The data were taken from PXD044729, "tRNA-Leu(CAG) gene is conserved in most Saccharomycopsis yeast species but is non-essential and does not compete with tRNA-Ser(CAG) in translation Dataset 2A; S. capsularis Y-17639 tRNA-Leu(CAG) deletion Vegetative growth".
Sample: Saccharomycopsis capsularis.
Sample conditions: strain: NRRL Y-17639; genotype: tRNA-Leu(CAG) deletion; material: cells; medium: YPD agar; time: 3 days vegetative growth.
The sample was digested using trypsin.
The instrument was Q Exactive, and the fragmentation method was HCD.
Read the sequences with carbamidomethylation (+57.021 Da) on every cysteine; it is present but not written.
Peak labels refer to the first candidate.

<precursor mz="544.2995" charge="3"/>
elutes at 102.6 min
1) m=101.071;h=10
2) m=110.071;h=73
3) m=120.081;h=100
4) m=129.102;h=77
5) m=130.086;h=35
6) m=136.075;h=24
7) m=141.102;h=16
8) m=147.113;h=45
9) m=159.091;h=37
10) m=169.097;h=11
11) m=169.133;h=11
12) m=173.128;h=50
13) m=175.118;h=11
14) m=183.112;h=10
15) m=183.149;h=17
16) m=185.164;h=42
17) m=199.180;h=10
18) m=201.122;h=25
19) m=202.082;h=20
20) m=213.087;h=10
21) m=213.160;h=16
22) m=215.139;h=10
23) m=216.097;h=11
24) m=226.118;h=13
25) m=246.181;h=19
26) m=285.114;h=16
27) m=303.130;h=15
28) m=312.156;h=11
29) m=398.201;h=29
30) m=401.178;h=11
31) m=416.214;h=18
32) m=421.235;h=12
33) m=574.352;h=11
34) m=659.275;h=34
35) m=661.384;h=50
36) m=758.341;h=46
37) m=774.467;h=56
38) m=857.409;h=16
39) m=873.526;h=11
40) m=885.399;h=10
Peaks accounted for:
  147.113 y1+
  246.181 y2+
  574.352 y5+
  661.384 y6+
  774.467 y7+
  659.275 b5+
  758.341 b6+
  857.409 b7+
  129.102 y1-H2O+
  130.086 y1-NH3+
  202.082 a2+
  303.130 int(SNT)
  401.178 int(WDV)
  416.214 int(LSNT)
  159.091 imm(W)
Peptide: NDKWDVVLSNTLVK, confident, 99%
Modified residues: none
Theoretical neutral mass: 1629.8726 Da
Error: +2.5 ppm
Explained intensity: 47%
Cleavages seen: 7 of 13
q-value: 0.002
Cleavage: one end was not made by the enzyme
Residues whose order the peaks leave open: N1-D5, N10-L12